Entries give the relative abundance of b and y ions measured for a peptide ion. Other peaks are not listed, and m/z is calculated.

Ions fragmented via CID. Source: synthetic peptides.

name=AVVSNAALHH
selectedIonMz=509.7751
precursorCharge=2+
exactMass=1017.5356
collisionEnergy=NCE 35
Peak;质荷比;相对强度;归属
1;156.077;0.040;y1
2;171.113;0.090;b2
3;270.181;0.070;b3
4;274.651;0.100;y5^2+
5;293.136;0.050;y2
6;331.672;0.030;y6^2+
7;357.213;0.030;b4
8;375.188;0.080;y7^2+
9;406.220;0.170;y3
10;424.722;1.000;y8^2+
11;432.240;0.050;b9^2+
12;471.256;0.030;b5
13;474.257;0.140;y9^2+
14;477.257;0.350;y4
15;542.293;0.060;b6
16;548.294;0.130;y5
17;613.330;0.030;b7
18;662.337;0.190;y6
19;726.414;0.010;b8
20;749.369;0.540;y7
21;848.437;0.330;y8
22;863.473;0.140;b9

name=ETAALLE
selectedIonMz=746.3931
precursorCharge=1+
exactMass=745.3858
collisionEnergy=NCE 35
Peak;质荷比;相对强度;归属
1;261.145;0.020;y2
2;373.172;0.060;b4
3;374.229;0.050;y3
4;445.266;0.040;y4
5;486.256;0.470;b5
6;516.303;0.050;y5
7;599.340;1.000;b6
8;617.350;0.020;y6

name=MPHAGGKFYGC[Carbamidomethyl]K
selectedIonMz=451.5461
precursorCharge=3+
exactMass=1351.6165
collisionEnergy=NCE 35
Peak;质荷比;相对强度;归属
1;337.652;0.136;y5^2+
2;364.165;0.091;y3
3;494.218;0.182;b5
4;527.228;0.136;y4
5;562.769;0.318;y10^2+
6;611.295;1.000;y11^2+
7;674.297;0.045;y5

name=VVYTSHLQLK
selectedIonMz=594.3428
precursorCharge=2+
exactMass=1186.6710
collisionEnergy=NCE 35
Peak;质荷比;相对强度;归属
1;199.144;0.060;b2
2;260.197;0.020;y2
3;319.703;0.010;y5^2+
4;362.207;0.020;b3
5;363.219;0.020;y6^2+
6;388.255;0.030;y3
7;413.743;0.030;y7^2+
8;463.255;0.030;b4
9;495.274;1.000;y8^2+
10;501.340;0.070;y4
11;521.290;0.010;b9^2+
12;544.809;0.130;y9^2+
13;550.287;0.030;b5
14;638.398;0.080;y5
15;687.346;0.030;b6
16;725.430;0.140;y6
17;800.430;0.040;b7
18;826.478;0.190;y7
19;928.489;0.060;b8
20;989.541;0.370;y8
21;1041.573;0.060;b9

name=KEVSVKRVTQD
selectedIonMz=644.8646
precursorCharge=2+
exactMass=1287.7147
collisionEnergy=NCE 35
Peak;质荷比;相对强度;归属
1;258.145;0.045;b2
2;262.103;0.022;y2
3;336.208;0.022;b6^2+
4;357.213;0.034;b3
5;363.151;0.056;y3
6;444.245;0.022;b4
7;462.219;0.090;y4
8;463.793;0.011;b8^2+
9;466.762;0.056;y8^2+
10;514.317;0.045;b9^2+
11;516.296;0.438;y9^2+
12;543.314;0.112;b5
13;578.346;1.000;b10^2+
14;580.817;0.652;y10^2+
15;618.321;0.393;y5
16;671.409;0.124;b6
17;746.416;0.259;y6
18;827.510;0.034;b7
19;845.484;0.169;y7
20;926.578;0.124;b8
21;932.516;0.393;y8
22;1027.626;0.124;b9
23;1031.584;0.292;y9
24;1160.627;0.056;y10

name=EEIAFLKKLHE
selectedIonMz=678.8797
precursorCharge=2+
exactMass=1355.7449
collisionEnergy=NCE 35
Peak;质荷比;相对强度;归属
1;259.092;0.080;b2
2;285.119;0.090;y2
3;372.177;0.050;b3
4;384.242;0.020;y6^2+
5;398.203;0.040;y3
6;443.214;0.060;b4
7;457.777;0.060;y7^2+
8;480.282;0.020;b8^2+
9;493.295;0.060;y8^2+
10;526.298;0.140;y4
11;536.824;0.020;b9^2+
12;549.837;0.250;y9^2+
13;590.282;0.100;b5
14;605.353;1.000;b10^2+
15;614.358;0.250;y10^2+
16;654.393;0.210;y5
17;703.366;0.040;b6
18;767.477;0.180;y6
19;831.461;0.020;b7
20;914.546;0.130;y7
21;959.556;0.050;b8
22;985.583;0.120;y8
23;1072.640;0.070;b9
24;1098.667;0.040;y9
25;1209.699;0.020;b10

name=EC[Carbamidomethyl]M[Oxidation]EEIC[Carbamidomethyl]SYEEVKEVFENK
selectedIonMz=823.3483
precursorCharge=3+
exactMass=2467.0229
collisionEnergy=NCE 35
Peak;质荷比;相对强度;归属
1;261.156;0.010;y2
2;390.198;0.010;y3
3;447.240;0.050;y7^2+
4;496.774;0.020;y8^2+
5;537.267;0.070;y4
6;561.295;0.040;y9^2+
7;625.817;0.080;y10^2+
8;636.335;0.040;y5
9;695.201;0.020;b5
10;707.348;0.120;y11^2+
11;750.864;0.430;y12^2+
12;765.378;0.080;y6
13;808.285;0.050;b6
14;830.880;0.540;y13^2+
15;887.422;1.000;y14^2+
16;893.473;0.040;y7
17;951.943;0.630;y15^2+
18;968.316;0.020;b7
19;992.541;0.040;y8
20;1016.464;0.620;y16^2+
21;1089.982;0.290;y17^2+
22;1104.444;0.030;b17^2+
23;1121.584;0.030;y9
24;1161.466;0.020;b18^2+
25;1250.626;0.020;y10
26;1413.690;0.010;y11
27;1500.722;0.010;y12

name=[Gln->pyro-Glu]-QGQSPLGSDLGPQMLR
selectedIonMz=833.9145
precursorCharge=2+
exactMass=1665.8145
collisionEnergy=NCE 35
Peak;质荷比;相对强度;归属
1;288.203;0.080;y2
2;297.119;0.020;b3
3;384.151;0.080;b4
4;419.243;0.120;y3
5;465.247;0.020;y8^2+
6;481.204;0.110;b5
7;508.763;0.040;y9^2+
8;537.274;0.040;y10^2+
9;547.302;0.030;y4
10;593.816;0.040;y11^2+
11;594.288;0.320;b6
12;642.342;0.760;y12^2+
13;644.355;0.450;y5
14;651.310;0.210;b7
15;685.858;0.260;y13^2+
16;701.376;1.000;y6
17;738.342;0.180;b8
18;749.888;0.110;y14^2+
19;778.398;0.110;y15^2+
20;814.460;0.330;y7
21;853.369;0.180;b9
22;929.487;0.260;y8
23;966.453;0.610;b10
24;1016.519;0.220;y9
25;1023.474;0.290;b11
26;1073.541;0.590;y10
27;1120.527;0.040;b12
28;1186.625;0.050;y11
29;1248.585;0.060;b13
30;1283.678;0.110;y12
31;1379.626;0.110;b14
32;1492.710;0.160;b15

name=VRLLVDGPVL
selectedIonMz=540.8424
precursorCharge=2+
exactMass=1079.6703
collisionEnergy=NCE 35
Peak;质荷比;相对强度;归属
1;231.170;0.030;y2
2;256.177;0.050;b2
3;328.223;0.040;y3
4;369.261;0.080;b3
5;377.235;0.020;b7^2+
6;385.245;0.120;y4
7;425.761;0.220;b8^2+
8;475.295;1.000;b9^2+
9;482.345;0.240;b4
10;491.308;0.070;y9^2+
11;500.271;0.270;y5
12;581.413;0.330;b5
13;599.340;0.100;y6
14;696.440;0.210;b6
15;712.424;0.020;y7
16;753.462;0.100;b7
17;825.508;0.060;y8
18;850.515;0.060;b8
19;949.583;0.170;b9